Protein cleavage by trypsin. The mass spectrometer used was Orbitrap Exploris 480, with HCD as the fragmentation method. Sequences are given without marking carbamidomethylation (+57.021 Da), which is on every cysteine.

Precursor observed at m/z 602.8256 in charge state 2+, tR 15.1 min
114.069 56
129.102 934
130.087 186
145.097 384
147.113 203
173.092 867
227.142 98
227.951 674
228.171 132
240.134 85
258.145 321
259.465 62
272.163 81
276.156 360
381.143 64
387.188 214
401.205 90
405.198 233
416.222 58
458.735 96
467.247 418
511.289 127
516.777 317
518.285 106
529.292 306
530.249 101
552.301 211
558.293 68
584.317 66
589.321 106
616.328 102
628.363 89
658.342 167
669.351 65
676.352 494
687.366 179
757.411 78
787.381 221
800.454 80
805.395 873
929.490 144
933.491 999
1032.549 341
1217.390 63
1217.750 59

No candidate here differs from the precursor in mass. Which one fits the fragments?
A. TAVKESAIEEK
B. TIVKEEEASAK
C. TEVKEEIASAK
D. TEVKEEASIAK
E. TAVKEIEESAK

Option: A; peptide: TAVKESAIEEK.

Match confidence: confident, 99%
What each peak is: y1-H2O (129.102), y1-NH3 (130.087), a2 (145.097), y1 (147.113), b2 (173.092), VK internal (228.171), y2-H2O (258.145), b3 (272.163), y2 (276.156), y3-H2O (387.188), ESAI internal (401.205), y3 (405.198), y8-NH3(2+) (458.735), y8(2+) (467.247), b5-H2O (511.289), y9(2+) (516.777), y4 (518.285), b5 (529.292), y10(2+) (552.301), y5 (589.321), b6 (616.328), y6-H2O (658.342), b7-H2O (669.351), y6 (676.352), b7 (687.366), y7-H2O (787.381), b8 (800.454), y7 (805.395), b9 (929.490), y8 (933.491), y9 (1032.549)